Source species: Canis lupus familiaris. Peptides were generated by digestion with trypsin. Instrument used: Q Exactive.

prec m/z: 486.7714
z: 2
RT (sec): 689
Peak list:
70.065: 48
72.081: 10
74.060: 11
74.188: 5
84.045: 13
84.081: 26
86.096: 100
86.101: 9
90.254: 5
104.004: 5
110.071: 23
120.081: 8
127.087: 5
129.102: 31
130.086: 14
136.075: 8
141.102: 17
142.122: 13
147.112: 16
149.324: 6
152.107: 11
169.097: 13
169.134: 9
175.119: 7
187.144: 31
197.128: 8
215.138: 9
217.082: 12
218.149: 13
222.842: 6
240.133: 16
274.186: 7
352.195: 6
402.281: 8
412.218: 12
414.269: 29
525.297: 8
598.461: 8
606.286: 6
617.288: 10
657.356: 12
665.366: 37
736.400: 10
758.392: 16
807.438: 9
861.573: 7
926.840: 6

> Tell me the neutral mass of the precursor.
971.528 Da [(m/z − 1.00728) × 2].

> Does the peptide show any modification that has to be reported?
No modification to report.

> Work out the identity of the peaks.
86.096: immonium L/I, 70.065: immonium P, 129.102: y1-H2O, 187.144: a2, 414.269: y4, 84.081: immonium K-NH3, 147.112: y1, 130.086: y1-NH3, 218.149: y2, 84.045: immonium Q-NH3, 657.356: y6, 217.082: int. TD, 74.060: immonium T, 72.081: immonium V, 215.138: b2, 197.128: b2-H2O, 525.297: y5-NH3

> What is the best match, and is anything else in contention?
LTTDQPVAK
ID confidence: secure
Alternative assignments: -